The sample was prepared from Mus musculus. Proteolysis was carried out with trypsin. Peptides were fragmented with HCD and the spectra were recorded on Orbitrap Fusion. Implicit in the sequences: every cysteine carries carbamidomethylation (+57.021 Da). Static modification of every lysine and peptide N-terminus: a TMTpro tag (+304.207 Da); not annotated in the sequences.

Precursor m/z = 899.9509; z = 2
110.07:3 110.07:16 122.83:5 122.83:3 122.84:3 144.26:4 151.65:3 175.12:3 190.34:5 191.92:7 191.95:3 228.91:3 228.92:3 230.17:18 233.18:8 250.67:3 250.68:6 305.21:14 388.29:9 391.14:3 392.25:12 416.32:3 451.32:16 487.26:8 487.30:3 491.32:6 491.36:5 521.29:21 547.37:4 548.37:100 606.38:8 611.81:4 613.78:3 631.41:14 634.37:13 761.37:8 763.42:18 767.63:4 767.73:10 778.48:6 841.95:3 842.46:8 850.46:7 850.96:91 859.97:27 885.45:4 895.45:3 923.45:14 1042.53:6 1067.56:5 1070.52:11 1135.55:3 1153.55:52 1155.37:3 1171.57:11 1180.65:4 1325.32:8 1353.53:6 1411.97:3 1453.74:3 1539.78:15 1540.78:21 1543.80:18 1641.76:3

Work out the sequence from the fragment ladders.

The neutral mass of the precursor (m/z 899.9509, 2+) is 1797.887 Da.

b ladder as read from the N-terminus, with a proton (1.007) as the base:
b1 392.25: +391.24 = S with the terminal +304.21
b2 521.29: +129.04 = E
b3 634.37: +113.08 = L/I
b4 763.42: +129.05 = E
b5 923.45: +160.03 = C(+57.02)
b6 1070.52: +147.07 = F
From the end of the b ladder to the whole peptide (MH+, less water): 710.36 = a gap, left open

That gives SELECF[gap 710.36]; these steps do not settle the rest. I and L are not distinguished.

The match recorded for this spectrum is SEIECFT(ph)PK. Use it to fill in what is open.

T(ph)PK(tmtpro) weighs 710.369, for the gap of 710.36.
Its calculated mass is 1797.887 Da, and the precursor gives 1797.887.

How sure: confident, 99%
Annotated peaks: 305.21 is intact tag, 392.25 is b1, 451.32 is y1, 521.29 is b2, 548.37 is y2, 606.38 is a3, 631.41 is y3-H3PO4, 634.37 is b3, 763.42 is b4, 778.48 is y4-H3PO4, 850.96 is precursor-H3PO4++, 923.45 is b5, 1042.53 is a6, 1067.56 is y6-H3PO4, 1070.52 is b6, 1153.55 is b7-H3PO4, 1180.65 is y7-H3PO4